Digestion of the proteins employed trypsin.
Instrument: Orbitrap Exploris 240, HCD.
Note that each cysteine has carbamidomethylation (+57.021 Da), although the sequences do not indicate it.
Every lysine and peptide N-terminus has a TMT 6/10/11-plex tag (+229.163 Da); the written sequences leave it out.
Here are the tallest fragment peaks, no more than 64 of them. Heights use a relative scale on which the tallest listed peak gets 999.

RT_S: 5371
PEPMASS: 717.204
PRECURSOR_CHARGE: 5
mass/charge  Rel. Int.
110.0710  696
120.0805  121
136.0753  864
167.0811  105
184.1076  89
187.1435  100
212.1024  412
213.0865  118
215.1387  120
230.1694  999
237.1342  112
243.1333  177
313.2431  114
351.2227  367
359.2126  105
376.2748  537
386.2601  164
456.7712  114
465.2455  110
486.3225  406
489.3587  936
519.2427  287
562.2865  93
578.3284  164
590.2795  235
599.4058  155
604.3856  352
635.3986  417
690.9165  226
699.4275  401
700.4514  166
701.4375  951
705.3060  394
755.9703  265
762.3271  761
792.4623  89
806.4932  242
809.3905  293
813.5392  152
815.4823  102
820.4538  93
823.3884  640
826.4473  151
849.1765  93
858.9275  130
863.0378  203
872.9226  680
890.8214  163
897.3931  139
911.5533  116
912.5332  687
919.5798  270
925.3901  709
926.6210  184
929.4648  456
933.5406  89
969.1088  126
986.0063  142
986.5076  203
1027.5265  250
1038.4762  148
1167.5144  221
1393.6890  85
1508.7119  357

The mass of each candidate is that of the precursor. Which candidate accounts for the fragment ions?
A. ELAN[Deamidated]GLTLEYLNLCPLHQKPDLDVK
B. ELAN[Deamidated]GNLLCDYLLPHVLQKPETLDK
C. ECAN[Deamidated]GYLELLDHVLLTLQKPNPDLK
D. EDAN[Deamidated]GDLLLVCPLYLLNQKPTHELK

ECAN[Deamidated]GYLELLDHVLLTLQKPNPDLK, choice C. Matched b and y ions by option: 2 for A, 3 for B, 30 for C and 3 for D.

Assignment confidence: 99%
Ions assigned:
376.2748 y_1 +K
489.3587 y_2 +L
604.3856 y_3 +D
701.4375 y_4 +P
351.2227 y_4++
815.4823 y_5 +N
912.5332 y_6 +P
456.7712 y_6++
635.3986 y_7++ +K
699.4275 y_8++ +Q
755.9703 y_9++ +L
806.4932 y_10++ +T
863.0378 y_11++ +L
919.5798 y_12++ +L
969.1088 y_13++ +V
359.2126 b_1 +E
519.2427 b_2 +C
590.2795 b_3 +A
705.3060 b_4 +N[Deamidated]
762.3271 b_5 +G
925.3901 b_6 +Y
1038.4762 b_7 +L
1167.5144 b_8 +E
1393.6890 b_10 +LL
1508.7119 b_11 +D
823.3884 b_12++ +H
872.9226 b_13++ +V
929.4648 b_14++ +L
986.0063 b_15++ +L
890.8214 b_19+++
690.9165 y_8-NH3++
1027.5265 b_16-H2O++
562.2865 a_3
897.3931 a_6
184.1076 internal-PN-CO
187.1435 internal-LT-CO
212.1024 internal-PN
213.0865 internal-PD
215.1387 internal-LT
237.1342 internal-HV
243.1333 internal-LE
465.2455 internal-LDHV
486.3225 internal-QK
599.4058 internal-LQK
700.4514 internal-TLQK
110.0710 imm. H
136.0753 imm. Y
230.1694 intact tag
986.5076 b_15++ isotope